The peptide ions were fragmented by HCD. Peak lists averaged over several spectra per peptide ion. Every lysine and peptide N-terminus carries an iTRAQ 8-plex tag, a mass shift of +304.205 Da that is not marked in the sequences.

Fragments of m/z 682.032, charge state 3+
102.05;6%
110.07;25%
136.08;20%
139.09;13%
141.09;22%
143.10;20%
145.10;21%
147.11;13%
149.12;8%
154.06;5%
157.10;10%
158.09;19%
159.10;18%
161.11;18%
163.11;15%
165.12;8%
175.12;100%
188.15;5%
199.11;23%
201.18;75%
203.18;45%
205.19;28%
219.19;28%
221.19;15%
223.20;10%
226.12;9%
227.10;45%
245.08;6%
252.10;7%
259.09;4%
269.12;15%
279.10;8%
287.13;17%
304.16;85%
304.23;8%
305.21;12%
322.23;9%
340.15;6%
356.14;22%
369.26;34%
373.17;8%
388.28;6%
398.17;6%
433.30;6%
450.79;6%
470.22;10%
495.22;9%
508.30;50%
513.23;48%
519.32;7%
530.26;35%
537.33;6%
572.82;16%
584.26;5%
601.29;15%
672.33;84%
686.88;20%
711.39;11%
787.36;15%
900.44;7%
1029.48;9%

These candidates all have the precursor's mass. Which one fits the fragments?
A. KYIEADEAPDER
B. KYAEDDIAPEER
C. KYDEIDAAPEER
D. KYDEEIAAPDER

Answer: C
Matching b and y ions: 4 for A, 6 for B, 13 for C and 8 for D.

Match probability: 0.99
Fragment ions: 175.12 is y1, 304.16 is y2, 672.33 is y6, 508.30 is b3²⁺, 513.23 is y4-NH3, 227.10 is int PE, 530.26 is y4, 369.26 is b1²⁺, 199.11 is int PE-CO, 356.14 is int PEE, 686.88 is b6²⁺, 136.08 is Imm-Y, 158.09 is y1-NH3, 287.13 is y2-NH3, 572.82 is b4²⁺, 787.36 is y7, 601.29 is y5, 305.21 is intact tag, 1029.48 is y9, 279.10 is int YD, 900.44 is y8, 245.08 is int DE, 450.79 is b2²⁺, 102.05 is Imm-E, 584.26 is y5-NH3, 259.09 is int EE